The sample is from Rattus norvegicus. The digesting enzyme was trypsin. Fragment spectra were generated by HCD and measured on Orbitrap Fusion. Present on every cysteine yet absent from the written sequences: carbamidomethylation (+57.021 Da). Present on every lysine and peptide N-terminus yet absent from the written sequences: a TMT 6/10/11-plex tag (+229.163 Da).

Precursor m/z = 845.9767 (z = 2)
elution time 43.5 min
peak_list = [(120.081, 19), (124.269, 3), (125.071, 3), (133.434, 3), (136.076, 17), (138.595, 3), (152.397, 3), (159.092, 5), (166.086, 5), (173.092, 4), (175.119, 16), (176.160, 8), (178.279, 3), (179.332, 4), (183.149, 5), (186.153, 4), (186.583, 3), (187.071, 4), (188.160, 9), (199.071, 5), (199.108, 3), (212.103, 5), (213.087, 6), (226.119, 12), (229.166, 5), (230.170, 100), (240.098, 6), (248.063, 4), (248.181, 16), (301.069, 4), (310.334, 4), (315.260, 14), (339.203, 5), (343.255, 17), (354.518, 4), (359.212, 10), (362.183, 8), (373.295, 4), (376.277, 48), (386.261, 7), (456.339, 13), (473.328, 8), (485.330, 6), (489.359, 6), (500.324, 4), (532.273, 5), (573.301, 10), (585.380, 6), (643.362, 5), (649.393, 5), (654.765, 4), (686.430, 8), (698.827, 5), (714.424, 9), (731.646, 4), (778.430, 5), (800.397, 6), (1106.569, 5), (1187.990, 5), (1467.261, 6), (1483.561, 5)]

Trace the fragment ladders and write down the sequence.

The precursor, m/z 845.9767 with charge state 2+, has neutral mass 1689.939 Da.

y ladder (C-terminus first), start = water + proton (19.018):
y1 376.277: +357.259 = K(+229.16)
y2 489.359: +113.082 = L/I
y3 649.393: +160.034 = C(+57.02)
y4 778.430: +129.037 = E
y ion 1106.569: +328.139 = an unread stretch
Whole peptide (MH+) minus the last y ion: 584.38 = an unread stretch

b-ion ladder, read starting at the N-terminus, from a single proton (1.007):
b1 343.255: +342.248 = L/I with the terminal +229.16
b2 456.339: +113.084 = L/I
b3 585.380: +129.041 = E
b4 714.424: +129.044 = E

Across the two ladders, b 714.424 to the complement of y 778.430: 199.10 = possibly A + Q

From these steps alone: LLEE[gap 199.10]ECLK. L = Leu or Ile.

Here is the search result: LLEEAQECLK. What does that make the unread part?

The gap of 199.10 is AQ, calculated 199.096.
Calculated mass 1689.938 Da; observed 1689.939 Da.

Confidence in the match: near certain
Fragment ions: 230.170 whole tag; 315.260 a(1); 343.255 b(1); 376.277 y(1); 456.339 b(2); 489.359 y(2); 585.380 b(3); 649.393 y(3); 686.430 a(4); 714.424 b(4); 778.430 y(4); 1106.569 y(7)